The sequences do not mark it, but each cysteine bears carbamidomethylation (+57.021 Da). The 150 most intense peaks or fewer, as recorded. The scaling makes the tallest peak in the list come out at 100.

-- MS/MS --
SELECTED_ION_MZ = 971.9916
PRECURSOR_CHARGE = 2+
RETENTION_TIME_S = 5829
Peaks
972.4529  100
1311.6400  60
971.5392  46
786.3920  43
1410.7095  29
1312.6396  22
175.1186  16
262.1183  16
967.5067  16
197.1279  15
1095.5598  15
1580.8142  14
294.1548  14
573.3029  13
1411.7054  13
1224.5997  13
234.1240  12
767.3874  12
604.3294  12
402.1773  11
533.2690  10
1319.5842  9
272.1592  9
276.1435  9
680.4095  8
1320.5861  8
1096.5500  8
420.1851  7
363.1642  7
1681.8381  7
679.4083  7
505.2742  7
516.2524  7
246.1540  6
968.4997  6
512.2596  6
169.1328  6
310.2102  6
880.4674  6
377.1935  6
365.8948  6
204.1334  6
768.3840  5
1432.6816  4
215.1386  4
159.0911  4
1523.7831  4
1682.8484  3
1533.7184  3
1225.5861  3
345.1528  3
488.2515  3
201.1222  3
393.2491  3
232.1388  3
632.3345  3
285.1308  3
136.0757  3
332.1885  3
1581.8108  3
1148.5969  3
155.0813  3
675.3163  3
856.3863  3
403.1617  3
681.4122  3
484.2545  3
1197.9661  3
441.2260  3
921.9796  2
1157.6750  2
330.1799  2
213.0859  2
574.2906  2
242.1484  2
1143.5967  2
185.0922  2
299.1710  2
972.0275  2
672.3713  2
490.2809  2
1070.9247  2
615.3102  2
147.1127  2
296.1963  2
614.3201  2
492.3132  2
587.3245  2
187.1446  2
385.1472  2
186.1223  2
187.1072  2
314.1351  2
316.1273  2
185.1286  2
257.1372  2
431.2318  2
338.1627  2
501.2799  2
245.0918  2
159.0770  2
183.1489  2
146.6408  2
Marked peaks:
175.12: y1 +R
246.15: y2 +A
377.19: y3 +M
490.28: y4 +L
604.33: y5 +N
767.39: y6 +Y
880.47: y7 +L
967.51: y8 +S
484.25: y8^2
1095.56: y9 +Q
1224.60: y10 +E
1311.64: y11 +S
1410.71: y12 +V
1523.78: y13 +L
1580.81: y14 +G
1681.84: y15 +T
262.12: b2 +NF
363.16: b3 +T
420.19: b4 +G
533.27: b5 +L
632.33: b6 +V
245.09: b2-NH3
345.15: b3-H2O
402.18: b4-H2O
403.16: b4-NH3
516.25: b5-NH3
614.32: b6-H2O
615.31: b6-NH3
234.12: a2
505.27: a5
159.08: internal TG
187.11: internal VS
201.12: internal SL
272.16: internal TGL
136.08: Imm-Y
768.38: y6 isotope
1312.64: y11 isotope
1411.71: y12 isotope
1581.81: y14 isotope
1682.85: y15 isotope
Peptide: NFTGLVSEQSLYNLMAR
Probability correct: 99%
Other possibilities: n/a
Modifications: none; Chemical formula: C85H135N23O27S; Theoretical neutral mass: 1941.9618 Da; Error: +3.5 ppm; Cleavages seen: 15 of 16; Taxon: Myxococcus xanthus; Neutral mass: 1941.969 Da

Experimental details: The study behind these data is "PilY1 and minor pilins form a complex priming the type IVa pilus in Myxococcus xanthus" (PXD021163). The analysed material came from Myxococcus xanthus DK 1622. Recorded for this sample: strain: DK1622 derivative. Proteins were subjected to digestion with trypsin. Measured on Q Exactive.